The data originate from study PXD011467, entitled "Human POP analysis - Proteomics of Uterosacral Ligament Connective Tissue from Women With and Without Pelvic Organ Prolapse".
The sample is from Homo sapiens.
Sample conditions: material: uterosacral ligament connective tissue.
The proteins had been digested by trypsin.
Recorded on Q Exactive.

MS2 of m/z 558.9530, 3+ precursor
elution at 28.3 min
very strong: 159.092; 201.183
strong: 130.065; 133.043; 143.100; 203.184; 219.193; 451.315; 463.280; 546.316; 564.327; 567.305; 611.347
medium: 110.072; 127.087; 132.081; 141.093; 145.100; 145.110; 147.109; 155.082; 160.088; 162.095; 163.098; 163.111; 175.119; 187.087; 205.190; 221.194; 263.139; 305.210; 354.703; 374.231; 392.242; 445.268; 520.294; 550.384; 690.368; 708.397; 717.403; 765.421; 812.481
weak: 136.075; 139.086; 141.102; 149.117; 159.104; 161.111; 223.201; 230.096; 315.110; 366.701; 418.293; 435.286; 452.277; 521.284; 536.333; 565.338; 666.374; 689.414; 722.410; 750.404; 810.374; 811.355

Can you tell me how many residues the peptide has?
A total of 9 residues.

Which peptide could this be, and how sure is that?
- [+304.2054]-SATWC[+57.0215]GPC[+57.0215]K[+304.2054]: 0.99

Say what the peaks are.
133.043: immonium C(cam); 159.092: immonium W; 305.210: whole tag; 315.110: internal C[+57.0215]GP; 354.703: y3++; 392.242: b1+; 435.286: a2+; 445.268: b2-H2O+; 451.315: y1+; 463.280: b2+; 536.333: a3+; 546.316: b3-H2O+; 564.327: b3+; 611.347: y2+; 708.397: y3+; 722.410: a4+; 750.404: b4+; 765.421: y4+

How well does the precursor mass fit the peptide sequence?
Compared with the calculated m/z (558.9566), the error amounts to -6.4 ppm.

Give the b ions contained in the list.
b1, b2, b3 and b4.